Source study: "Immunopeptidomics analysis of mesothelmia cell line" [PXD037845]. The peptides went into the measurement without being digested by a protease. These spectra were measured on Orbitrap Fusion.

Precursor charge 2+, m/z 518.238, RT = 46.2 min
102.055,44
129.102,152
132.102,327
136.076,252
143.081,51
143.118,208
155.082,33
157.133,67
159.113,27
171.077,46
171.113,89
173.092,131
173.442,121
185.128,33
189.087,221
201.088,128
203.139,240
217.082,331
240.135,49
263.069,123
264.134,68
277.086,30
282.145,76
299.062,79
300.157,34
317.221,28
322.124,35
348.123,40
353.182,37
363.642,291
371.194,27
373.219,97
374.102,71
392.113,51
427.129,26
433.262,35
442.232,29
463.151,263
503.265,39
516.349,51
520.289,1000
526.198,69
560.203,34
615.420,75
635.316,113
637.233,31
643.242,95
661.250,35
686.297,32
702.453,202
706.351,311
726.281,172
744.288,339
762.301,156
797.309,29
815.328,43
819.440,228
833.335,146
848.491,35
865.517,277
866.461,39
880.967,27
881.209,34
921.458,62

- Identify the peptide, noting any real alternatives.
  AEM(+15.99)DPTTAAL
Probability correct: 99%

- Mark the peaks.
  744.29	b7-H2O
132.10	y1
463.15	b4
203.14	y2
762.30	b7
833.34	b8
173.09	a2
201.09	b2
643.24	b6-H2O
282.15	int(PTT-H2O)
374.10	int(EM(+15.99)D-H2O)
392.11	int(EM(+15.99)D)
102.06	imm E
815.33	b8-H2O
348.12	b3
661.25	b6
560.20	b5
300.16	int(PTT)
185.13	y2-H2O
442.23	int(PTTAA)
371.19	int(PTTA)
Probable second peptide in the scan: SEIADPTRF (2+, m/z 518.26): b2 217.08, y4 520.29, y5 635.32, y6 706.35, y7 819.44